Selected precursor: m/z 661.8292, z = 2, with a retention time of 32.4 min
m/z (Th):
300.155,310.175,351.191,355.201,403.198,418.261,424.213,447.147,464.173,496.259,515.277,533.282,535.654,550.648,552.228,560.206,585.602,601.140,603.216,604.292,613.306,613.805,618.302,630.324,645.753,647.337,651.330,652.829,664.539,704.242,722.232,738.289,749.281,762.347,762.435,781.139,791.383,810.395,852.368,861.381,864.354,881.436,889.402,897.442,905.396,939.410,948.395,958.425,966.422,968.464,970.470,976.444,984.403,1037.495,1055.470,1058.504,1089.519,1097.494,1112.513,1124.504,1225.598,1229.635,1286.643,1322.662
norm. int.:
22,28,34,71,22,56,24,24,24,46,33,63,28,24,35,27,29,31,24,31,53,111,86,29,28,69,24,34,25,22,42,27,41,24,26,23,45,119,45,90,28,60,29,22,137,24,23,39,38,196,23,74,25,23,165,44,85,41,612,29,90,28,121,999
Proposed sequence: PIGSSAYNDALSK [0.99]
Modifications: none
Formula: C57H91N15O21
Calculated monoisotopic mass: 1321.6514 Da
Bond coverage: 9 of 12
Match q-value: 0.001
Termini: one end was not made by the enzyme
What each peak is:
mz,ion
300.16,internal-DAL
355.20,b4+
418.26,y4+
424.21,b5-H2O+
464.17,internal-AYND
515.28,y5-H2O+
604.29,y12-H2O++
613.31,y12++
647.34,y6+
652.83,parent-H2O++
810.40,y7+
881.44,y8+
905.40,b9+
958.43,b10-H2O+
968.46,y9+
976.44,b10+
1037.50,y10-H2O+
1089.52,b11+
1112.51,y11+
1225.60,y12+
1322.66,parent+

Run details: For digestion, trypsin was used. Mass spectrometer: timsTOF Pro.